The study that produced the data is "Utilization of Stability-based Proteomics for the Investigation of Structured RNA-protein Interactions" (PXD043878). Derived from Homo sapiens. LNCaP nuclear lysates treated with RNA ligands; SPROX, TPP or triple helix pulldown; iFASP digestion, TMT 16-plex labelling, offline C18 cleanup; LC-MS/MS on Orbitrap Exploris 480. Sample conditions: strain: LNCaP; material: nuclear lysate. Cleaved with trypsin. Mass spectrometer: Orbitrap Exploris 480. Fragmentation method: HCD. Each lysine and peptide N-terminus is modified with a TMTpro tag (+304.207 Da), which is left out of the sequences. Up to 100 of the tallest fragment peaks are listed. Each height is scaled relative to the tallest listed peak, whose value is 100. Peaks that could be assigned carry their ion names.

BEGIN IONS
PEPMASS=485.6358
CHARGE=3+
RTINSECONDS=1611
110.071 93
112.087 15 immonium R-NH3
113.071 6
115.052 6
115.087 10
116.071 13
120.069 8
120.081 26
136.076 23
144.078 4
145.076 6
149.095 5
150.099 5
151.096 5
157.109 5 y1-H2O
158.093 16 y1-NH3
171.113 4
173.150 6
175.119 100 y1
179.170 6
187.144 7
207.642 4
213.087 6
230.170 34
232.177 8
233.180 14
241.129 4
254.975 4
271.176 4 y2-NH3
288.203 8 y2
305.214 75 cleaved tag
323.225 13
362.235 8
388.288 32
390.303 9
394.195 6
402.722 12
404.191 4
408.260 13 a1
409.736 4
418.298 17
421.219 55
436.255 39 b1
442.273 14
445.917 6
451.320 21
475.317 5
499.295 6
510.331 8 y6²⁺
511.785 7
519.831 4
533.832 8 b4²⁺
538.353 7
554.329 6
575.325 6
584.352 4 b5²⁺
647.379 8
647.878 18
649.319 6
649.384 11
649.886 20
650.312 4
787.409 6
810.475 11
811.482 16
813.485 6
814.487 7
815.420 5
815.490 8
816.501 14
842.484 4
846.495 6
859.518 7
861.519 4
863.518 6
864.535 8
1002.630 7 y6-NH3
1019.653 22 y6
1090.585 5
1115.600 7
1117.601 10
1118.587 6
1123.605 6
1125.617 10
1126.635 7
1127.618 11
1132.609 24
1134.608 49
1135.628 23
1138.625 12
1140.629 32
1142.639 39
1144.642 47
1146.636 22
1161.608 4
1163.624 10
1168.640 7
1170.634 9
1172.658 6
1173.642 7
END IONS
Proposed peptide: MPTKTLR
ID confidence: 0.90
Mods: only the fixed ones; Elemental formula: C52[13C]14H117N13[15N]4O16S; Precursor error: -5.5 ppm; Share of listed intensity explained: 23%; Cleavages seen: 4 of 6; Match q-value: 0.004; Protein: Small ribosomal subunit protein uS10 (RPS20, P60866); Species: Homo sapiens; Precursor neutral mass: 1453.886 Da; Order taken from the database: P2-K4